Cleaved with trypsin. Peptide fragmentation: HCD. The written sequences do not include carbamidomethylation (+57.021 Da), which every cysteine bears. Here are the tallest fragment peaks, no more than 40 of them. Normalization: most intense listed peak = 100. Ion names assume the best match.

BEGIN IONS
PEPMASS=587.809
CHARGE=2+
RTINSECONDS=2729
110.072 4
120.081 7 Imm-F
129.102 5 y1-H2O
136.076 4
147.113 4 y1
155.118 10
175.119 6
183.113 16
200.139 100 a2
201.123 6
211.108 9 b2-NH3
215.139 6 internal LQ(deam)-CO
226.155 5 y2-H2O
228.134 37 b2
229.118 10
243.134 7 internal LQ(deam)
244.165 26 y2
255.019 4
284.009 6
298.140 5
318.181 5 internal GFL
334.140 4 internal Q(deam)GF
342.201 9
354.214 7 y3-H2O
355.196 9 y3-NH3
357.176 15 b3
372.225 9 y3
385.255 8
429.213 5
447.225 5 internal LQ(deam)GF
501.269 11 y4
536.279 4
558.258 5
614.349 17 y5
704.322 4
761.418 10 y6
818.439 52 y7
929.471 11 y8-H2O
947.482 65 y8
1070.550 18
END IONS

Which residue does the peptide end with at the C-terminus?
Residue: lysine (K).

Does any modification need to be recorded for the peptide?
Yes, the peptide has deamidation on Q3.

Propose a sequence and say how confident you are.
NLQ(deam)GFLEQPK (confidence 0.99)

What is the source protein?
E3 ubiquitin-protein ligase UBR4 (UBR4, Q5T4S7), residues 5013 to 5022.

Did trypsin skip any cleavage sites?
Missed cleavages: none.

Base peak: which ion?
Peak at m/z 200.139, assigned a2: the first 2 residues (NL), charge 1+, minus CO.

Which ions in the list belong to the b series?
b2 and b3.